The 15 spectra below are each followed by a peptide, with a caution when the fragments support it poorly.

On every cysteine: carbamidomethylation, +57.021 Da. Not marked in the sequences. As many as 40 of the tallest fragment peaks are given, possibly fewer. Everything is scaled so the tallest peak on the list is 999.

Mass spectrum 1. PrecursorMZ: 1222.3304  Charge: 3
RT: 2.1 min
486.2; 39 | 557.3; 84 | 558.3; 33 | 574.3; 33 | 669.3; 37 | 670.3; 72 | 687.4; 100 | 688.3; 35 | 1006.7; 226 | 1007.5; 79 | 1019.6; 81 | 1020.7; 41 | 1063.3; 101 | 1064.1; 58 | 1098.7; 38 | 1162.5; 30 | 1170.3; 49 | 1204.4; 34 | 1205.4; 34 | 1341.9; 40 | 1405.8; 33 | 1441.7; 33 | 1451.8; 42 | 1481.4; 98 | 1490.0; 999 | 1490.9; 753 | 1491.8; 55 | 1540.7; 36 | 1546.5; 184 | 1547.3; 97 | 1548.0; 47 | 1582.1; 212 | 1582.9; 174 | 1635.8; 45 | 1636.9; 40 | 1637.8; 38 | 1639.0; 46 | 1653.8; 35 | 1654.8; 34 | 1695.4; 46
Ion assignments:
- 1490.0: y27++
- 1006.7: y18++
- 1582.1: y29++
- 1546.5: y28++
- 1063.3: y19++
- 687.4: b6
- 557.3: b5-NH3
- 1019.6: y9
- 670.3: b6-NH3
- 1170.3: y21++
- 1695.4: y31++
- 1635.8: b15-H2O
- 1451.8: y13
- 1020.7: y9 isotope
- 1341.9: y24++
- 486.2: b4-NH3
- 1098.7: b20-H2O++
- 669.3: b6-H2O
- 1540.7: b14
- 688.3: b6 isotope
- 1653.8: b15
- 1654.8: b15 isotope
- 558.3: b5-NH3 isotope
- 574.3: b5
- 1405.8: y25++
- 1162.5: y10
ID: QFNIALPAQTLETLIPHVQVTSTE(me)PDLVSFLTK
Match probability: 35%
Other candidates: nothing close

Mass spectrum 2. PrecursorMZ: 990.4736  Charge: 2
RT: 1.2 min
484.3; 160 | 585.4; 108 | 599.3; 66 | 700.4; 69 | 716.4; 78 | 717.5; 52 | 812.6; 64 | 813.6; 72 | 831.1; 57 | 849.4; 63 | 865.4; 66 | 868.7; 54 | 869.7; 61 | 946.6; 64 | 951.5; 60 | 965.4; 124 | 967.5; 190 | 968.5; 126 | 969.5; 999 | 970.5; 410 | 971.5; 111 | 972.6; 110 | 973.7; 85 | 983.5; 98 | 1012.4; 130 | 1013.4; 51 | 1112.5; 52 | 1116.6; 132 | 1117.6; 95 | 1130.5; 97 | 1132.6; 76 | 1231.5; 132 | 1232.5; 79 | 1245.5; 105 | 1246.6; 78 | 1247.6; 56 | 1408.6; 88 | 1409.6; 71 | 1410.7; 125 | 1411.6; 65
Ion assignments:
- 965.4: y9-H2O
- 1245.5: y11
- 983.5: y9
- 1130.5: y10
- 1408.6: y12
- 716.4: b6-H2O
- 1246.6: y11 isotope
- 1132.6: b10-H2O
- 1409.6: y12 isotope
- 599.3: y5
- 849.4: b7
- 831.1: b7-H2O
- 1112.5: y10-H2O
ID: ELLSQYDFPGDDTPIIR at M+1
Match probability: 85%
Other candidates: nothing close
Modifications: none

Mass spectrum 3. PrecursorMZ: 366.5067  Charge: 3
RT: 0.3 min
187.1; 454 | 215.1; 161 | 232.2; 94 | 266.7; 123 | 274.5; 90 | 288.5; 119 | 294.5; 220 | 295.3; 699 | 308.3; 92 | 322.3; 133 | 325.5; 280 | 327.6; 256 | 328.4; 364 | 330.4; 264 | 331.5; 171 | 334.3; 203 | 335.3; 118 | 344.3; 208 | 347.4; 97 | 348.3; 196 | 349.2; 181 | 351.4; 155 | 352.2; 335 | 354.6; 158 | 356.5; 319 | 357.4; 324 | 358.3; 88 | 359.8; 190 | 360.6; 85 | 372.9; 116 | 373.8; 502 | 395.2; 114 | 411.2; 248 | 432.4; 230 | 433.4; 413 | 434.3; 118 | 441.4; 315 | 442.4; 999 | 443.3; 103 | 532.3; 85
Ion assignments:
- 442.4: y7++
- 295.3: y7+++
- 373.8: y6++
- 187.1: a2
- 328.4: y8+++
- 352.2: b3 or b6++
- 215.1: b2
- 266.7: y4++
- 395.2: y3
- 232.2: y2
- 532.3: y4
ID: DVHP(ox)THYGR
Match probability: 55%
Other candidates: DVHPTH(ox)YGR - 15%

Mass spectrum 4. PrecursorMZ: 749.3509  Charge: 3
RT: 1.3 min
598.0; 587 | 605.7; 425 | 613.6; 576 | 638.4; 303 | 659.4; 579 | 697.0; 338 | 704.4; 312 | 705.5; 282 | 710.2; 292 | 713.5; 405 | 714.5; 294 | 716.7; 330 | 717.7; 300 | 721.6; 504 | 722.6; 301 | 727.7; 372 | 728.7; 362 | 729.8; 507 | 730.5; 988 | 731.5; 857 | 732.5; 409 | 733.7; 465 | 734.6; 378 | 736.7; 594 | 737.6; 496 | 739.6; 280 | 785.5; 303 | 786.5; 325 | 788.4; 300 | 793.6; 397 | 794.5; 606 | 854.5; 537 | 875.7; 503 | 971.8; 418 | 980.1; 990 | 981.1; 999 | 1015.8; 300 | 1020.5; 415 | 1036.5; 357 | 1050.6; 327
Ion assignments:
- 981.1: y17++
- 794.5: y14++
- 659.4: b6
- 854.5: y8
- 729.8: y13++
- 1036.5: b9
- 697.0: b12++
- 1050.6: b19++
- 638.4: y6
- 788.4: b7
ID: GVEPIYETM(ox)P(ox)GWSESTFGVK
Match probability: 25%
Other candidates: GVEPIYETMP(ox)GW(ox)SESTFGVK - 10%

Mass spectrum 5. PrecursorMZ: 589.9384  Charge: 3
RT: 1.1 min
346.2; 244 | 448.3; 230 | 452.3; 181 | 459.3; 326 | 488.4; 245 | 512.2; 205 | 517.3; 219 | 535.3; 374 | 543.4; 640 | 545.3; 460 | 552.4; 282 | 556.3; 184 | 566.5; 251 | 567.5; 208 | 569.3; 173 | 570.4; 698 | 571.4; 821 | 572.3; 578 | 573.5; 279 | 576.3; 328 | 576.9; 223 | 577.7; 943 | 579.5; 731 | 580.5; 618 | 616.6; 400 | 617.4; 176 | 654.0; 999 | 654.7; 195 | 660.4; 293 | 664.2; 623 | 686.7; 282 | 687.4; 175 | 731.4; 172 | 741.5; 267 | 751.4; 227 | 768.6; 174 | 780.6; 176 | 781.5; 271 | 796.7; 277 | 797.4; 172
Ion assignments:
- 543.4: b10-H2O++
- 664.2: y5
- 535.3: y4
- 459.3: b4
- 660.4: b12++
- 552.4: b10++
- 448.3: y3
- 517.3: y4-H2O
- 452.3: b8++
- 731.4: b13-H2O++
ID: QDNTIEMASLESCIR at M+1
Match probability: 90%
Other candidates: nothing close
Modifications: only the fixed ones; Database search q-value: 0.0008

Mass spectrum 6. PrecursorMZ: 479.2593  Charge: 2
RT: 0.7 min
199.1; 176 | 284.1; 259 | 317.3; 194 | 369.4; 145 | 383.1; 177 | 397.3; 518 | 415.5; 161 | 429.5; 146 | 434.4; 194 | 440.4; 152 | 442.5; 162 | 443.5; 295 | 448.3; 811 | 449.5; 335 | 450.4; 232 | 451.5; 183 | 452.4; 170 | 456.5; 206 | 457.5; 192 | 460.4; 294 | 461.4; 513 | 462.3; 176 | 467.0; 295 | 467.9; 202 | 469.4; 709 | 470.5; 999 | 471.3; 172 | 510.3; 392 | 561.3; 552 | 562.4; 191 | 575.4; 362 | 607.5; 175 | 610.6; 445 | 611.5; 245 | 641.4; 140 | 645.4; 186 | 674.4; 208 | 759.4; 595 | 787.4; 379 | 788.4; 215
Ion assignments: no assignments
ID: unassigned

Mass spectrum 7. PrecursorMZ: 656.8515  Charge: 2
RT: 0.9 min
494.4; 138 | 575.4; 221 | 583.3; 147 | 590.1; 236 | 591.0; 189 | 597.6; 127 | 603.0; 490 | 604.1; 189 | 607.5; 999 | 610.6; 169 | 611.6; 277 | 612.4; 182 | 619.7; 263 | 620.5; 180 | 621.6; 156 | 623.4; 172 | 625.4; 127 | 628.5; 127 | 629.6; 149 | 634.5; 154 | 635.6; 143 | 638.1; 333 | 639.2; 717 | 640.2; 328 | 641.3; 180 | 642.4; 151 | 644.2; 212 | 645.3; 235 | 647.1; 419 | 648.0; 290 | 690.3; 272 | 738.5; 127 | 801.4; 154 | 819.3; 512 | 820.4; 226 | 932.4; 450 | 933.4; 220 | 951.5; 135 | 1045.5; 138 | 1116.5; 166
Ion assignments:
- 607.5: y11++
- 819.3: y7
- 932.4: y8
- 690.3: y6
- 820.4: y7 isotope
- 575.4: y5
- 933.4: y8 isotope
- 623.4: b6
- 1116.5: y10
- 801.4: y7-H2O
- 1045.5: y9
- 494.4: b5
- 738.5: b7
ID: VPALIEN(deam)GELEK
Match probability: 99%
Other candidates: nothing close
Modifications: deamidation on N7; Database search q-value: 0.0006

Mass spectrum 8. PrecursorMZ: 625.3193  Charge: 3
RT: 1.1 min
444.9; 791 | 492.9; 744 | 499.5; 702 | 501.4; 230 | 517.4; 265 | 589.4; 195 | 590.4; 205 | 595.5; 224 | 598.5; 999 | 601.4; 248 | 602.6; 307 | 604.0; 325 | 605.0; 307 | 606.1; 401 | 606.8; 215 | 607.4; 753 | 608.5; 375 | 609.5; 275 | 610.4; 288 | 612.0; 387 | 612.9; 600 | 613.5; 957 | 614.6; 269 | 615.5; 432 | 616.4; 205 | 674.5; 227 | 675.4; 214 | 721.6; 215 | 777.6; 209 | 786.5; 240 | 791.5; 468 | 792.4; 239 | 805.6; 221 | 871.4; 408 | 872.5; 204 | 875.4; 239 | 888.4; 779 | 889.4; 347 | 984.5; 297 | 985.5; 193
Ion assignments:
- 613.5: b5
- 444.9: y8++
- 888.4: y8
- 492.9: b8++
- 791.5: y7
- 871.4: b7
- 889.4: y8 isotope
- 984.5: b8
- 614.6: b5 isotope
- 792.4: y7 isotope
- 501.4: y9++
- 777.6: b13++
- 872.5: b7 isotope
- 985.5: b8 isotope
ID: RLVPFEELPDEEVGSR at M+2
Match probability: 80%
Other candidates: nothing close

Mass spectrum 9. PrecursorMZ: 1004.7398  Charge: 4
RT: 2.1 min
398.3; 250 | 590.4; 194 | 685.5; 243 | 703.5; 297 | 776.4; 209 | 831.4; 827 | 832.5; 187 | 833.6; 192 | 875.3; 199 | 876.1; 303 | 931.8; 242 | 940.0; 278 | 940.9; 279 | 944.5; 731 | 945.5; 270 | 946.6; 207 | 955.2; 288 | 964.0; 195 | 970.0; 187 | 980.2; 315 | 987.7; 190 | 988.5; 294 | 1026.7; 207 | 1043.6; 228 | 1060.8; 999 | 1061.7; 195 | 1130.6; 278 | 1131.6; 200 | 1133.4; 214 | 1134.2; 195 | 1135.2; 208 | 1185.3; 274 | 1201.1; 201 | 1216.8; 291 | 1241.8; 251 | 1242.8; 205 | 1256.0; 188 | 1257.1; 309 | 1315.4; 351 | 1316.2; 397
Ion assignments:
- 1060.8: y20++
- 831.4: y8
- 944.5: y9
- 1315.4: y24++
- 703.5: y7
- 1216.8: b13
- 955.2: y18++
- 945.5: y9 isotope
- 1241.8: y23++
- 398.3: b5
- 685.5: y7-H2O
- 1043.6: y10
- 590.4: y6
- 832.5: y8 isotope
ID: GGVLANGLNSFVSAVFNTFPNSCFGQNN(deam)GVIQLTGVASR at M+1
Match probability: 40%
Other candidates: GGVLAN(deam)GLNSFVSAVFNTFPNSCFGQNNGVIQLTGVASR at M+1 - 20%; GGVLANGLNSFVSAVFNTFPNSCFGQN(deam)NGVIQLTGVASR at M+1 - 10%; GGVLANGLNSFVSAVFNTFPN(deam)SCFGQNNGVIQLTGVASR at M+1 - 10%

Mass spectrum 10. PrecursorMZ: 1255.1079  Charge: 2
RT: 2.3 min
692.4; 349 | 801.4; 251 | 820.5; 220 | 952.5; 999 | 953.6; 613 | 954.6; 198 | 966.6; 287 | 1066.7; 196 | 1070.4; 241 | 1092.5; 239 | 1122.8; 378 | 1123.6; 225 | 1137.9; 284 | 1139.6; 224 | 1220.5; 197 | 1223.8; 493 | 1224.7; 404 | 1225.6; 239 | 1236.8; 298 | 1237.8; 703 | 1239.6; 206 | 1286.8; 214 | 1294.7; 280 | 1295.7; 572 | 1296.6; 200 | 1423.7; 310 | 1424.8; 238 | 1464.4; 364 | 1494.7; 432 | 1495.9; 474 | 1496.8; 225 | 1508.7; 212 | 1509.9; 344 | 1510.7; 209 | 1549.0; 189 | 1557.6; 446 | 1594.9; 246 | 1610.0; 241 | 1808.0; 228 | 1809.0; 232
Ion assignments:
- 952.5: y8
- 953.6: y8 isotope
- 1223.8: y11
- 1495.9: y14 isotope
- 1557.6: b15
- 1494.7: y14
- 1224.7: y11 isotope
- 1122.8: y10
- 692.4: y6
- 1423.7: y13
- 1294.7: y12
- 1424.8: y13 isotope
- 1809.0: y17 isotope
- 1808.0: y17
- 1123.6: y10 isotope
- 1286.8: b12
ID: W(ox)DEVGVDVVAEATGLFLTDETAR
Match probability: 15%
Other candidates: W(ox)DEVGVDVVAEATGIFLTDETAR - 15%

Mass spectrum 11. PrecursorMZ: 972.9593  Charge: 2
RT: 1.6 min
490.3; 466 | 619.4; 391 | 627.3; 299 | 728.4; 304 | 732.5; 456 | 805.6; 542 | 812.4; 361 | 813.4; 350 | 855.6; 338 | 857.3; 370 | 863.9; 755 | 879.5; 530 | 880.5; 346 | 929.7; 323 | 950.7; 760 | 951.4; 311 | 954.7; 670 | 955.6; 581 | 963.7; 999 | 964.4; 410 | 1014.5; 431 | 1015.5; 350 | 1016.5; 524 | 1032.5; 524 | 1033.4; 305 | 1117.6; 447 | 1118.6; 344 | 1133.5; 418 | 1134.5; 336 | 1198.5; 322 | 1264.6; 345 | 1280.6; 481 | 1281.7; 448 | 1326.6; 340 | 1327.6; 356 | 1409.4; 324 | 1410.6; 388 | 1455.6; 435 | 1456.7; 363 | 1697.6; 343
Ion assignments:
- 963.7: parent-H2O++
- 863.9: y14++
- 879.5: y7
- 1032.5: y8
- 1280.6: y10
- 490.3: y4
- 732.5: y6
- 1281.7: y10 isotope
- 1455.6: b12
- 1133.5: y9
- 619.4: y5
- 1456.7: b12 isotope
- 812.4: b7
- 1327.6: b11 isotope
- 880.5: y7 isotope
- 1697.6: b14
- 1326.6: b11
- 1134.5: y9 isotope
- 1033.4: y8 isotope
- 728.4: b12++
ID: AFTSEEFTH(ox)FLEELTK
Match probability: 70%
Other candidates: nothing close

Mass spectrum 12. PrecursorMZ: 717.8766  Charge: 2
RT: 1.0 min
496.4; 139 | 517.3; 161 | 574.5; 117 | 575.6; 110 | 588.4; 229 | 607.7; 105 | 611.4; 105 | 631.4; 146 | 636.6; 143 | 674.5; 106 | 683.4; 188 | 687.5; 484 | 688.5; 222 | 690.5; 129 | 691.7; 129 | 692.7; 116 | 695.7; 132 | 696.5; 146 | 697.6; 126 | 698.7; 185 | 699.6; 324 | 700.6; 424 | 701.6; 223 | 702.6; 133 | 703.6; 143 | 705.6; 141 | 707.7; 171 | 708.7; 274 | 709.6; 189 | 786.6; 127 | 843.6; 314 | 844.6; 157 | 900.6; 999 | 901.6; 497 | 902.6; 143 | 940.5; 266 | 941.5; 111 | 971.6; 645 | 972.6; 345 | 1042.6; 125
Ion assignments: no assignments
ID: none found

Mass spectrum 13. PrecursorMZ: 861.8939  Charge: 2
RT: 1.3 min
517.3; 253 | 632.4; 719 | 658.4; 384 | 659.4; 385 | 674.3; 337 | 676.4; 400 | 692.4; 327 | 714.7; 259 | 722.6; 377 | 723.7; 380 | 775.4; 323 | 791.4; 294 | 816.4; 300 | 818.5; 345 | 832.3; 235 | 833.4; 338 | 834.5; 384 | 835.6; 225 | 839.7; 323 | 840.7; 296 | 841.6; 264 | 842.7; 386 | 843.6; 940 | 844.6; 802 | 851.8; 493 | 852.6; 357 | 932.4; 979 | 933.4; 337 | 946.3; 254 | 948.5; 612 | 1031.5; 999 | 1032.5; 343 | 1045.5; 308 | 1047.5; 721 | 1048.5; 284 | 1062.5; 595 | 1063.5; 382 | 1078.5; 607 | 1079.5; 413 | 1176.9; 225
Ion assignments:
- 1047.5: y9
- 632.4: y6
- 948.5: y8
- 676.4: b5
- 659.4: b5-NH3
- 658.4: b5-H2O
- 834.5: y7
- 775.4: b6
- 1048.5: y9 isotope
- 517.3: y5
- 835.6: y7 isotope
ID: EFWNVVNW(ox)DEAAAR
Match probability: 35%
Other candidates: nothing close

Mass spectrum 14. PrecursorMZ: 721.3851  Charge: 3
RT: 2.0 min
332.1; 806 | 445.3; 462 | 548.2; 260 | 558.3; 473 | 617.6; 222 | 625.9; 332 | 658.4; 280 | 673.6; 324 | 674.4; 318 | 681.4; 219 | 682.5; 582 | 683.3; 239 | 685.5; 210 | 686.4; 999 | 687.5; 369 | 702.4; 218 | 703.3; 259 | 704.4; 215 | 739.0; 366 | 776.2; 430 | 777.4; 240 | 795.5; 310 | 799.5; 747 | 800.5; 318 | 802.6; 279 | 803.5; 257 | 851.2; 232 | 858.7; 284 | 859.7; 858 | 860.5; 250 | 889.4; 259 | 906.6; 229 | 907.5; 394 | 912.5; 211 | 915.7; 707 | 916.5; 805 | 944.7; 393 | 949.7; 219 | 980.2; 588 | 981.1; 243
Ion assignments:
- 686.4: y7
- 859.7: b15++
- 332.1: y4
- 799.5: y8
- 980.2: b18++
- 682.5: b12++
- 558.3: y6
- 445.3: y5
- 944.7: b17++
- 687.5: y7 isotope
- 739.0: b13++
- 625.9: b11++
- 800.5: y8 isotope
- 949.7: y18++
- 912.5: y9
ID: TYDIYH(ox)GALAELIQLLGAGK
Match probability: 30%
Other candidates: nothing close

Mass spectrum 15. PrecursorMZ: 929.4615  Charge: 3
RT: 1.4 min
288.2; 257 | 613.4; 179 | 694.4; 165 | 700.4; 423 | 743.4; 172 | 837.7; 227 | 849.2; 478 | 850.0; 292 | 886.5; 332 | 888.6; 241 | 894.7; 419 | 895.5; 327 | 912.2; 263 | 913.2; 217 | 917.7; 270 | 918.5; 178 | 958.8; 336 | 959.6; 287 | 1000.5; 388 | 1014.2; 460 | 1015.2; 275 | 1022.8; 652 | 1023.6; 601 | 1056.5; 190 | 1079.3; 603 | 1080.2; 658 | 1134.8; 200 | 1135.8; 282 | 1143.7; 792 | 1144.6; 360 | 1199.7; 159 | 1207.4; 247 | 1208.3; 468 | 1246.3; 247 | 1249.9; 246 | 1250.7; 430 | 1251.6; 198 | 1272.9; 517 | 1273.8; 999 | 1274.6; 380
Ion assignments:
- 1143.7: y18++
- 1022.8: y16++
- 1079.3: y17++
- 1272.9: y20++
- 849.2: y20+++
- 894.7: y14++
- 958.8: y15++
- 288.2: y2
- 1207.4: y19++
- 1249.9: b20++
- 837.7: y13++
- 1134.8: y18-H2O++
- 613.4: b5-NH3
- 743.4: b6
- 694.4: y5
ID: LQMQQ(deam)LQQNNIVYFDLDKYDIR
Match probability: 35%
Other candidates: LQMQQLQQNN(deam)IVYFDLDKYDIR - 10%; LQMQQLQQN(deam)NIVYFDLDKYDIR - 10%; LQMQQLQQ(deam)NNIVYFDLDKYDIR - 10%

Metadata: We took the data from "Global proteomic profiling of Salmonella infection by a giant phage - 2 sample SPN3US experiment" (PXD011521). Peptides were produced with trypsin as the protease. Run on LTQ Orbitrap Velos. Fragments were measured at unit resolution, so match them within 0.5 m/z.